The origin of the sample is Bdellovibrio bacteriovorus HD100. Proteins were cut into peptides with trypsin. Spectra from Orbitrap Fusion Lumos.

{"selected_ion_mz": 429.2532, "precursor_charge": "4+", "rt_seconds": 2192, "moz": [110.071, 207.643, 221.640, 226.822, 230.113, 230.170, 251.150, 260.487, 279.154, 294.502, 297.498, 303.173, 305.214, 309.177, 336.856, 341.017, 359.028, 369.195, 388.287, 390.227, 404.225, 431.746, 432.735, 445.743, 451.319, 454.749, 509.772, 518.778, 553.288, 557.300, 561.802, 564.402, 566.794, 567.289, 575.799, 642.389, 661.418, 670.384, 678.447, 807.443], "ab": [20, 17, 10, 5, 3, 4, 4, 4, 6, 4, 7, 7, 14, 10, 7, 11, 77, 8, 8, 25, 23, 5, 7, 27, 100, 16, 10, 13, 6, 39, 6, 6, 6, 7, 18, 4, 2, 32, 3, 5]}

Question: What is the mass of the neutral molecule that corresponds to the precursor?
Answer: Evaluating 4 × (m/z − 1.00728) gives 1712.984 Da.

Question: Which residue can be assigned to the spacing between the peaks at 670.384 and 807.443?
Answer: Spacing 137.059 -> histidine (H), residue mass 137.059.

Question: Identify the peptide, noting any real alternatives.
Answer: [TMTpro]-HDLHTQNIK[TMTpro] (prob. 0.99)

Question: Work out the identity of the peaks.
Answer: 451.32 y1, 564.40 y2, 678.45 y3, 221.64 b1²⁺, 557.30 b2, 279.15 b2²⁺, 670.38 b3, 807.44 b4, 404.23 b4²⁺, 454.75 b5²⁺, 518.78 b6²⁺, 575.80 b7²⁺, 661.42 y3-NH3, 445.74 b5-H2O²⁺, 509.77 b6-H2O²⁺, 566.79 b7-H2O²⁺, 567.29 b7-NH3²⁺, 642.39 a3, 230.11 internal TQ, 251.15 internal LH, 110.07 Imm-H, 305.21 whole tag

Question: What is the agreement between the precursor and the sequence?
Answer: A theoretical m/z of 429.2528 puts the error at +1.0 ppm.